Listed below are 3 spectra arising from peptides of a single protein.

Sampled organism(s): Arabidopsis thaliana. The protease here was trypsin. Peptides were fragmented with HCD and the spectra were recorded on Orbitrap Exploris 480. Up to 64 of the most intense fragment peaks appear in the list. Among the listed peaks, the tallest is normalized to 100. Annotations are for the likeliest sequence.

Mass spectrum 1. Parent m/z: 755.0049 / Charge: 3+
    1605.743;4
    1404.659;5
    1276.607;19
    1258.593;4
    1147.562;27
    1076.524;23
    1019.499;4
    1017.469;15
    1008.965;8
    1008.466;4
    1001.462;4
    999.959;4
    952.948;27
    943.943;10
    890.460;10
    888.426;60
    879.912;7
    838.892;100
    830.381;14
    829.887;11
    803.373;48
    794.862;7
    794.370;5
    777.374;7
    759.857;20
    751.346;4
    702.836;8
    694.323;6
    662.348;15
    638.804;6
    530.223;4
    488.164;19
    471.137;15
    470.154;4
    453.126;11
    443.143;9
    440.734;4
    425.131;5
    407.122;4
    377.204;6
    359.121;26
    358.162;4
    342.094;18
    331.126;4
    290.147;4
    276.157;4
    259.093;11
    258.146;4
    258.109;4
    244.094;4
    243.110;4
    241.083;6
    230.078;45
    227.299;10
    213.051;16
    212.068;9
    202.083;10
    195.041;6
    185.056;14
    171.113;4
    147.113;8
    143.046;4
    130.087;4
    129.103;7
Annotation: 147.113 y1; 276.157 y2; 377.204 y3; 662.348 y5; 777.374 y6; 890.460 y7; 1019.499 y8; 1076.524 y9; 1147.562 y10; 1276.607 y11; 638.804 y11²⁺; 1404.659 y12; 702.836 y12²⁺; 759.857 y13²⁺; 1605.743 y14; 803.373 y14²⁺; 838.892 y15²⁺; 888.426 y16²⁺; 952.948 y17²⁺; 1017.469 y18²⁺; 230.078 b2; 359.121 b3; 488.164 b4; 129.103 y1-H2O; 130.087 y1-NH3; 258.146 y2-H2O; 1258.593 y11-H2O; 694.323 y12-NH3²⁺; 751.346 y13-NH3²⁺; 794.370 y14-H2O²⁺; 794.862 y14-NH3²⁺; 829.887 y15-H2O²⁺; 830.381 y15-NH3²⁺; 879.912 y16-NH3²⁺; 943.943 y17-H2O²⁺; 1008.466 y18-H2O²⁺; 1008.965 y18-NH3²⁺; 212.068 b2-H2O; 213.051 b2-NH3; 342.094 b3-NH3; 470.154 b4-H2O; 471.137 b4-NH3; 202.083 a2; 331.126 a3; 171.113 int VA; 241.083 int EE-H2O; 243.110 int NQ; 244.094 int NE; 258.109 int QE; 259.093 int EE; 358.162 int EEV
Proposed peptides: {"DNEEVASNQEAGEIDRETEK": "99%"}

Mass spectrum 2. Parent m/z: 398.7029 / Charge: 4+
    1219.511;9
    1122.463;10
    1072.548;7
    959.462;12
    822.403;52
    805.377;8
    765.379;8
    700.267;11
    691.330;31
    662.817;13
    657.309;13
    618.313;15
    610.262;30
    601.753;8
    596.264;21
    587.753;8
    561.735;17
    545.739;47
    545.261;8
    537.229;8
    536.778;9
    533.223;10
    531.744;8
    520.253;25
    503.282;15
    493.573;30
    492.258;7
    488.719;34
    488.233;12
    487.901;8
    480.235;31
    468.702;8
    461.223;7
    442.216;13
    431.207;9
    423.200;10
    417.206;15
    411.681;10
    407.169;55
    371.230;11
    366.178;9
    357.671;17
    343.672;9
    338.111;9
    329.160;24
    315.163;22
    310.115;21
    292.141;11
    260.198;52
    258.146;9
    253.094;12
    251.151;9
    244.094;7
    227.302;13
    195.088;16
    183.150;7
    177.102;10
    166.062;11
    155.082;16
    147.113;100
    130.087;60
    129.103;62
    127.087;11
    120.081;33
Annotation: 147.113 y1; 260.198 y2; 503.282 y4; 618.313 y5; 765.379 y6; 822.403 y7; 959.462 y8; 480.235 y8²⁺; 1072.548 y9; 536.778 y9²⁺; 662.817 y11²⁺; 442.216 y11³⁺; 691.330 y12²⁺; 461.223 y12³⁺; 493.573 y13³⁺; 520.253 b5; 545.261 b10²⁺; 129.103 y1-H2O; 130.087 y1-NH3; 371.230 y3-H2O; 805.377 y7-NH3; 183.150 a2; 492.258 a5; 127.087 int PG-CO; 155.082 int PG; 195.088 int GH; 244.094 int NE; 251.151 int IH; 253.094 int HD; 292.141 int PGH; 310.115 int GHD; 366.178 int HDI; 407.169 int PGHD; 423.200 int GHDI; 657.309 int PGHDIH; 120.081 immonium F
Proposed peptides: {"LPGHDIHGFDNEIK": "99%"}

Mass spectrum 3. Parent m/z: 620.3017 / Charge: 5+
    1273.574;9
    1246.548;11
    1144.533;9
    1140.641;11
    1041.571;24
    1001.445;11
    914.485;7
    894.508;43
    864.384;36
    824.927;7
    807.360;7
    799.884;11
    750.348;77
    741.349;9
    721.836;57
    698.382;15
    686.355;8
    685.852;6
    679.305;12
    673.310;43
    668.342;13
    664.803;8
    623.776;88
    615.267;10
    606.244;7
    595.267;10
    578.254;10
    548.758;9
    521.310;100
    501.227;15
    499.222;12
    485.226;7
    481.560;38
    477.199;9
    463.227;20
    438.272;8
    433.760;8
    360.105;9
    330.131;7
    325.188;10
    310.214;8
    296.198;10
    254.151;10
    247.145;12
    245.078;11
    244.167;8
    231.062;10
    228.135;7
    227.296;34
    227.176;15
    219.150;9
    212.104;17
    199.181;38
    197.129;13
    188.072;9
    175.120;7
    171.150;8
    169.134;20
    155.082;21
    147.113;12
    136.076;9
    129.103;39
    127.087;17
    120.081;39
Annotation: 175.120 y1; 463.227 y4; 578.254 y5; 679.305 y6; 807.360 y7; 864.384 y8; 1001.445 y9; 501.227 y9²⁺; 595.267 y11²⁺; 1246.548 y12; 623.776 y12²⁺; 673.310 y13²⁺; 721.836 y14²⁺; 481.560 y14³⁺; 750.348 y15²⁺; 799.884 y16²⁺; 227.176 b2; 698.382 b6; 894.508 b8; 1041.571 b9; 1140.641 b10; 685.852 b12²⁺; 615.267 y12-NH3²⁺; 664.803 y13-NH3²⁺; 741.349 y15-H2O²⁺; 199.181 a2; 127.087 int GP-CO; 155.082 int GP; 169.134 int PV-CO; 197.129 int PV; 219.150 int VF-CO; 231.062 int DD; 245.078 int DE; 247.145 int VF; 254.151 int VGP; 330.131 int VDD; 360.105 int DDE; 477.199 int FVDD; 120.081 immonium F; 686.355 b12²⁺+i
Proposed peptides: {"LLAERDPVFVDDEVGPVGSTHGQTDSSNR": "99%"}

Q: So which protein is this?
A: Probable disease resistance protein At5g45490 (At5g45490, Q9FHI7).

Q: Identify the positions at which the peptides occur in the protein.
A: LPGHDIHGFDNEIK (56-69), DNEEVASNQEAGEIDRETEK (165-184), LLAERDPVFVDDEVGPVGSTHGQTDSSNR (318-346).

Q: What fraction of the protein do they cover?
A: They cover 63 of 354 residues (18%).